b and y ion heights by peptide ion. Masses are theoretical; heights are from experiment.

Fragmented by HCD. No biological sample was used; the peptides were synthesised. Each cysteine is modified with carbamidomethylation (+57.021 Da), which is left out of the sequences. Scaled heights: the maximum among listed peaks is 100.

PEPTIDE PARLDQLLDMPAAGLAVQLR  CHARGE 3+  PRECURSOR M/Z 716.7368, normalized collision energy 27
[511.79] 100 <b9²⁺>
[498.30] 75 <y10²⁺>
[995.60] 72 <y10>
[756.47] 53 <y7>
[1153.60] 45 <b10>
[1022.56] 37 <b9>
[827.51] 34 <y8>
[586.37] 29 <y5>
[898.55] 24 <y9>
[515.33] 17 <y4>
[397.73] 15 <b7²⁺>
[577.31] 13 <b10²⁺>
[563.82] 12 <y11²⁺>
[794.45] 12 <b7>
[661.35] 10 <b12²⁺>
[169.10] 10 <b2>
[699.45] 9 <y6>
[681.37] 8 <b6>
[1241.67] 8 <y12>
[907.54] 8 <b8>
[416.26] 7 <y3>
[725.38] 6 <b14²⁺>
[625.83] 6 <b11²⁺>
[696.87] 6 <b13²⁺>
[553.31] 5 <b5>
[1126.64] 5 <y11>
[454.27] 5 <b8²⁺>
[341.19] 4 <b6²⁺>
[175.12] 3 <y1>
[781.92] 2 <b15²⁺>
[288.20] 2 <y2>
[1321.69] 2 <b12>
[438.28] 2 <b4>
[1449.75] 1 <b14>
[350.23] 1 <y6²⁺>
[325.20] 1 <b3>
[277.16] 1 <b5²⁺>

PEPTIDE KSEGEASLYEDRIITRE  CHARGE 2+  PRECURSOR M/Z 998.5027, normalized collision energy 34
[826.42] 100 <y14²⁺>
[787.48] 76 <y6>
[733.39] 68 <y12²⁺>
[924.98] 58 <b16²⁺>
[518.29] 30 <y4>
[405.21] 30 <y3>
[631.38] 29 <y5>
[531.24] 26 <b5>
[1209.53] 25 <b11>
[890.94] 22 <y15²⁺>
[902.51] 21 <y7>
[602.28] 19 <b6>
[802.39] 18 <b8>
[216.13] 17 <b2>
[345.18] 15 <b3>
[304.16] 14 <y2>
[689.31] 14 <b7>
[965.46] 12 <b9>
[1094.50] 11 <b10>
[697.87] 11 <y11²⁺>
[654.35] 10 <y10²⁺>
[796.40] 8 <b14²⁺>
[797.91] 8 <y13²⁺>
[683.32] 7 <b12²⁺>
[402.20] 5 <b4>
[1031.55] 5 <y8>
[597.81] 4 <y9²⁺>
[148.06] 2 <y1>

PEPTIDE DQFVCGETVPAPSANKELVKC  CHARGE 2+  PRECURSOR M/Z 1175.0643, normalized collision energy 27
[1313.69] 100 <y12>
[1145.60] 23 <y10>
[391.16] 22 <b3>
[307.14] 20 <y2>
[490.23] 14 <b4>
[836.32] 12 <b7>
[1513.80] 11 <y14>
[244.09] 10 <b2>
[930.45] 10 <y17²⁺>
[1036.44] 10 <b9>
[937.37] 10 <b8>
[1117.55] 9 <y20²⁺>
[1412.76] 8 <y13>
[1053.52] 7 <y19²⁺>
[979.99] 7 <y18²⁺>
[1699.87] 7 <y16>
[1859.90] 5 <y17>
[1216.64] 5 <y11>
[406.21] 5 <y3>
[648.34] 4 <y5>
[972.46] 4 <b18²⁺>
[1830.83] 4 <b17>
[650.26] 4 <b5>
[1022.00] 3 <b19²⁺>
[1086.04] 3 <b20²⁺>
[519.30] 3 <y4>
[1642.85] 3 <y15>
[776.43] 3 <y6>
[1204.53] 2 <b11>

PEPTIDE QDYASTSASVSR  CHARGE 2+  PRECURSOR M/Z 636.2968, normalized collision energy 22
[794.40] 100 <y8>
[606.32] 63 <y6>
[707.37] 59 <y7>
[865.44] 53 <y9>
[244.09] 46 <b2>
[1028.50] 38 <y10>
[407.16] 35 <b3>
[448.25] 30 <y4>
[519.29] 27 <y5>
[478.19] 25 <b4>
[262.15] 22 <y2>
[361.22] 10 <y3>
[565.23] 8 <b5>
[514.75] 7 <y10²⁺>
[1143.53] 7 <y11>
[175.12] 4 <y1>
[666.27] 3 <b6>
[753.30] 3 <b7>
[824.34] 2 <b8>
[433.22] 2 <y9²⁺>
[397.70] 1 <y8²⁺>
[572.27] 1 <y11²⁺>
[911.37] 1 <b9>

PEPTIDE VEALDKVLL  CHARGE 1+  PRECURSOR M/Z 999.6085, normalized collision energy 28
[755.43] 100 <b7>
[868.51] 47 <b8>
[656.36] 25 <b6>
[300.16] 24 <b3>
[528.27] 21 <b5>
[413.24] 11 <b4>
[472.35] 9 <y4>
[229.12] 8 <b2>
[587.38] 6 <y5>
[771.50] 5 <y7>
[700.46] 2 <y6>
[900.54] 1 <y8>